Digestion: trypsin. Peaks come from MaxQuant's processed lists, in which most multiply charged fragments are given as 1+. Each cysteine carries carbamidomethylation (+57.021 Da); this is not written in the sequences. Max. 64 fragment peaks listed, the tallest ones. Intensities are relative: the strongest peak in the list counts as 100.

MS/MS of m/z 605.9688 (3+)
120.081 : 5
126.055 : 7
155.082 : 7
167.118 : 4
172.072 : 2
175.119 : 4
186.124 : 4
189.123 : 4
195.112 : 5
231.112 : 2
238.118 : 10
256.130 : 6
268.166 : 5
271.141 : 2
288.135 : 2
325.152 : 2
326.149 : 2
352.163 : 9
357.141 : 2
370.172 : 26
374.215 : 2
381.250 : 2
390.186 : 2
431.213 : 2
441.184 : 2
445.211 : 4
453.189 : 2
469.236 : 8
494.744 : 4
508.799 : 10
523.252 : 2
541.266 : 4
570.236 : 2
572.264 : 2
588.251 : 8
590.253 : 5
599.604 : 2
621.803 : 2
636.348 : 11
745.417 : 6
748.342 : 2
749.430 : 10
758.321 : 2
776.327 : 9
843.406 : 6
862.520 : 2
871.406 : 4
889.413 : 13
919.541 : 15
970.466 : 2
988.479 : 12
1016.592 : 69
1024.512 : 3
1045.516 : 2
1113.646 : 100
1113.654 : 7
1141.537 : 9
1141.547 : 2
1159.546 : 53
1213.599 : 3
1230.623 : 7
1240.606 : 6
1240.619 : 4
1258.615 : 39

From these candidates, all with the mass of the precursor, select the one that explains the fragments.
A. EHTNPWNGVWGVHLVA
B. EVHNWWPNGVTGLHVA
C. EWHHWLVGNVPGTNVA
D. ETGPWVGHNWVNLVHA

C, namely EWHHWLVGNVPGTNVA. Series b and y, matched ions: 1 for A, 1 for B, 11 for C and 0 for D.

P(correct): 99%
Peak annotations: 189.12 y2, 453.19 b3, 590.25 b4, 776.33 b5, 889.41 b6, 445.21 b6²⁺, 988.48 b7, 494.74 b7²⁺, 523.25 b8²⁺, 1159.55 b9, 1258.62 b10, 541.27 y6-NH3, 758.32 b5-H2O, 871.41 b6-H2O, 970.47 b7-H2O, 1141.54 b9-H2O, 1240.61 b10-H2O, 288.14 a2, 1230.62 a10, 238.12 int PGT-H2O, 256.13 int PGT, 271.14 int VGN, 370.17 int PGTN